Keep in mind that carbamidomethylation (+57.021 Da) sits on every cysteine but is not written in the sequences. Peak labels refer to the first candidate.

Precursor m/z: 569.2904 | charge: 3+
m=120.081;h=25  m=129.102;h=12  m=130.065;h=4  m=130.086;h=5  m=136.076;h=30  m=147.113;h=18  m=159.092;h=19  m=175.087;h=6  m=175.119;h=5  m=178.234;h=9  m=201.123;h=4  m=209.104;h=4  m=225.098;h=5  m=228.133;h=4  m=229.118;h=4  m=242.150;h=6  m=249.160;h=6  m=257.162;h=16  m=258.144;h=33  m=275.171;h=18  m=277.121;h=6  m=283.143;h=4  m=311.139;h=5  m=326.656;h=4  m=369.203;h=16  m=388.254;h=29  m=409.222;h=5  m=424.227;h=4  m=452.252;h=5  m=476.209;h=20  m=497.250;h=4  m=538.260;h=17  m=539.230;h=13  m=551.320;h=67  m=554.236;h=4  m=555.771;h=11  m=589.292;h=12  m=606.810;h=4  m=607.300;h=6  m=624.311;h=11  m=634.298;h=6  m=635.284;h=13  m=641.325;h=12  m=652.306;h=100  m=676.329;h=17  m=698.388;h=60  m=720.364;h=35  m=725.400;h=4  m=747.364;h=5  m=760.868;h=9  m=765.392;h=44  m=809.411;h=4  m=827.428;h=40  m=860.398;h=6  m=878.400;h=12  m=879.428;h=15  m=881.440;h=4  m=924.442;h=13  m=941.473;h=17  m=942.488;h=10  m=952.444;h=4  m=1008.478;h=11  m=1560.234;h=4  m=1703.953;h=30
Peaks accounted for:
y1 147.113
y2 275.171
y3 388.254
y4 551.320
y5 698.388
y6 827.428
y7 941.473
b2 201.123
b4 409.222
b5 538.260
b6 652.306
b6^2 326.656
b7 765.392
b8 879.428
b9 1008.478
y1-H2O 129.102
y1-NH3 130.086
y2-H2O 257.162
y2-NH3 258.144
y6-H2O 809.411
y7-NH3 924.442
y11-NH3^2 676.329
b6-H2O 634.298
b6-NH3 635.284
a6 624.311
int HA 209.104
int SH 225.098
int NL 228.133
int LQ 242.150
int EF 277.121
int FY-CO 283.143
int FY 311.139
immonium F 120.081
immonium Y 136.076
Hits:
1. ISHAENLNEFYLQK (prob. 99%)
Calculated monoisotopic mass: 1704.8471 Da; Error: +1.3 ppm; Share of listed intensity explained: 70%; Backbone bonds with an ion: 11 of 13; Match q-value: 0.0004; Source protein: Maternal protein tudor-like isoform X1 (LOC113498000, A0A7E5VZE7); Organism: Trichoplusia ni; Precursor neutral mass: 1704.849 Da; Termini: one end was not made by the enzyme

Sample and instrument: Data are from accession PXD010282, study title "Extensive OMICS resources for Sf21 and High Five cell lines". Species in the dataset: Spodoptera frugiperda and Trichoplusia ni. Sample conditions: strain: High Five; material: cells; extract: tryptic peptides, high pH reversed-phase prefractionated; method: MaxQuant Andromeda peak list, HCD FTMS. Proteolysis was carried out with trypsin. Processing: isotope clusters collapsed and converted to charge 1; other peaks left as measured.